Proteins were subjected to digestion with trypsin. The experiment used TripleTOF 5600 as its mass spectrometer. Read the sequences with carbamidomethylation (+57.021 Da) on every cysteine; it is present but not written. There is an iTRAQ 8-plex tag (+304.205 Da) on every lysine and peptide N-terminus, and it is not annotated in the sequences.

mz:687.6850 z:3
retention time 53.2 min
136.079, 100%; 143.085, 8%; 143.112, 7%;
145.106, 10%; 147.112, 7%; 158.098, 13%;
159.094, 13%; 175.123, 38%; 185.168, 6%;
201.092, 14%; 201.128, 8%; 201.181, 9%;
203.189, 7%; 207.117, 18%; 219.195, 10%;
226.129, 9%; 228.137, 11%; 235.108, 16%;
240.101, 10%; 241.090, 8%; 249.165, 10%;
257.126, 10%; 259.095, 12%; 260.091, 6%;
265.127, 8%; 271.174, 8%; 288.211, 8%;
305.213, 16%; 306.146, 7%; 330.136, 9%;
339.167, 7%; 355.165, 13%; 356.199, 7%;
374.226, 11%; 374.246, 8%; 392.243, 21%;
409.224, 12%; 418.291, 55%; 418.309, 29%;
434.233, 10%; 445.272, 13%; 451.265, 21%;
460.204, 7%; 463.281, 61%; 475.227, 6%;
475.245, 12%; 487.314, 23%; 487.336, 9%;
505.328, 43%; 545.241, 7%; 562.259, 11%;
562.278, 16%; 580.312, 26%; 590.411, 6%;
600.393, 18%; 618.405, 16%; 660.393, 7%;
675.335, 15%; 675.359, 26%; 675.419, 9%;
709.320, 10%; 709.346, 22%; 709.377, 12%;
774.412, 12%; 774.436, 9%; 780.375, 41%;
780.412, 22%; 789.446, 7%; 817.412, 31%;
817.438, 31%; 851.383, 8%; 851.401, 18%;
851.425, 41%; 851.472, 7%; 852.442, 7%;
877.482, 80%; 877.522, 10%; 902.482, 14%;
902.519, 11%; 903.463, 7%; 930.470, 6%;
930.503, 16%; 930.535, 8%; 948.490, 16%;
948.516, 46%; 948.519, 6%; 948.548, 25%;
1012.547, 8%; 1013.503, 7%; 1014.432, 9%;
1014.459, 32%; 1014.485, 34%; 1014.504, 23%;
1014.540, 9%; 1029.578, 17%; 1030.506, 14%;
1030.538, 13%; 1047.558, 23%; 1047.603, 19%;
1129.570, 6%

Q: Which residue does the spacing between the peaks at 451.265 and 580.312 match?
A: Difference 129.047, in line with glutamate (E) (residue mass 129.043).

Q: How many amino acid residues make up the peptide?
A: It has 16 residues.

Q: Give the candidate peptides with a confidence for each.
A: ISIGSDAVYAAEEYLR
Reliability: 99%
Alternatives: n/a

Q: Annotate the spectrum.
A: [(271.174, "y2-NH3"), (305.213, "intact tag"), (418.291, "b1"), (434.233, "y3-NH3"), (451.265, "y3"), (487.314, "b2-H2O"), (505.328, "b2"), (580.312, "y4"), (590.411, "a3"), (600.393, "b3-H2O"), (618.405, "b3"), (675.419, "b4"), (709.346, "y5"), (780.375, "y6"), (851.425, "y7"), (877.482, "b6"), (930.535, "b7-H2O"), (948.519, "b7"), (1014.485, "y8"), (1029.578, "b8-H2O"), (1047.603, "b8")]

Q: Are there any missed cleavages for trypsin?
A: None were missed.